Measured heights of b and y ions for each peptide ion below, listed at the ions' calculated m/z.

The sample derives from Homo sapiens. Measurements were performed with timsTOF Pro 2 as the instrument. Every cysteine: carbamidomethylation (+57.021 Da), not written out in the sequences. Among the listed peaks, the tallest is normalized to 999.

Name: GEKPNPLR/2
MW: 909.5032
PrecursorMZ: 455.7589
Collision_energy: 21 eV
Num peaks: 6
315.1663 382 b3
385.2558 320 y3
499.2987 260 y4
596.3515 999 y5
623.3148 442 b6
724.4464 284 y6

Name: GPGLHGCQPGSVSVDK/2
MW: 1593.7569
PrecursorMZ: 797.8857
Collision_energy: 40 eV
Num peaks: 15
262.1397 854 y2
361.2082 321 y3
448.2402 502 y4
462.2459 999 b5
519.2674 612 b6
547.3086 684 y5
691.3621 581 y7
788.4149 369 y8
807.3566 630 b8
961.4308 430 b10
1076.5040 339 y10
1133.5255 478 y11
1147.5312 866 b12
1234.5634 375 b13
1333.6317 406 b14

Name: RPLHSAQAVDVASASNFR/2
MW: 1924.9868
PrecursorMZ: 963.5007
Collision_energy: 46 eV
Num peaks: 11
504.3041 460 b4
591.3362 795 b5
594.2994 545 y5
681.3315 559 y6
752.3686 999 y7
851.4370 611 y8
861.4689 782 b8
960.5374 375 b9
966.4639 572 y9
1075.5643 532 b10
1174.6327 572 b11

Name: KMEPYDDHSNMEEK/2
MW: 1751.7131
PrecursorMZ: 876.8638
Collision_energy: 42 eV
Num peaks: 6
389.1853 999 b3
650.2814 392 y5
764.3284 541 b6
874.3723 541 y7
1016.4142 355 b8
1267.4895 401 y10

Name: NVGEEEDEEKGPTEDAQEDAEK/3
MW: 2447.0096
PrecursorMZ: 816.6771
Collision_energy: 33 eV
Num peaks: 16
529.2253 460 b5
591.2620 545 y5
616.7675 818 y11^2
657.2782 337 b12^2
709.3257 843 y13^2
790.3577 714 y7
865.3554 850 b16^2
895.8818 746 y16^2
905.3847 311 y8
960.4031 700 y17^2
1024.9243 616 y18^2
1086.9380 967 b20^2
1089.4457 785 y19^2
1117.9564 999 y20^2
1167.4906 578 y21^2
1232.5277 668 y11